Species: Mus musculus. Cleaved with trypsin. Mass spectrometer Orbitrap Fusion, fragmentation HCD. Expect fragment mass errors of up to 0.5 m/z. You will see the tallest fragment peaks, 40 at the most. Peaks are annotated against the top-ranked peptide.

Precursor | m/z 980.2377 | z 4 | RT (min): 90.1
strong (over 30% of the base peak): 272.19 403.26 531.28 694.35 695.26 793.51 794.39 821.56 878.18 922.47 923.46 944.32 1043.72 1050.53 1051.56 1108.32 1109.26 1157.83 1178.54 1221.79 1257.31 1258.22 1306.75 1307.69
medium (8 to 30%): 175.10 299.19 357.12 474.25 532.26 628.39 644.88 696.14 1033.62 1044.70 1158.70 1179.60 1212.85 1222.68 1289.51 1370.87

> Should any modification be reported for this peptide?
None to report.

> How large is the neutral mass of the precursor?
With 1.00728 as the proton mass, (m/z − 1.00728) × 4 = 3916.922 Da.

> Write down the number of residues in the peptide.
The peptide is 35 residues long.

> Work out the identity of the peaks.
y1 +R = 175.10 | y2 +P = 272.19 | y3 +M = 403.26 | y4 +A = 474.25 | y5 +G = 531.28 | y6 +Y = 694.35 | y7 +V = 793.51 | y8 +E = 922.47 | y9 +Q = 1050.53 | y10 +Q = 1178.54 | b15^2+ = 821.56 | b16^2+ +L = 878.18 | b19^2+ +MAE = 1043.72 | b20^2+ +E = 1108.32 | b21^2+ +V = 1157.83 | b22^2+ +Q = 1221.79 | b23^2+ +A = 1257.31 | b25^2+ +VQ = 1370.87 | b22-H2O^2+ = 1212.85 | b3 or b6^2+ = 357.12 | b24^2+ or y11 = 1306.75 | y5 M+1 = 532.26 | y6 M+1 = 695.26 | y7 M+1 = 794.39 | y8 M+1 = 923.46 | y9 M+1 = 1051.56 | y10 M+1 = 1179.60

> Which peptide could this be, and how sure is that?
LKDINKVAEDLESEGLMAEEVQAVQQQEVYGAMPR
Probability correct: 99%

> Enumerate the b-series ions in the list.
b15, b16, b19, b20, b21, b22, b23 and b25.

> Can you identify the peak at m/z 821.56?
The m/z 821.56 peak is b15^2+, meaning the first 15 residues (LKDINKVAEDLESEG), charge 2+.

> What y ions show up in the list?
y1, y2, y3, y4, y5, y6, y7, y8, y9 and y10.

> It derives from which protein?
Spectrin alpha chain, non-erythrocytic 1 (Sptan1, P16546), residues 1147 to 1181.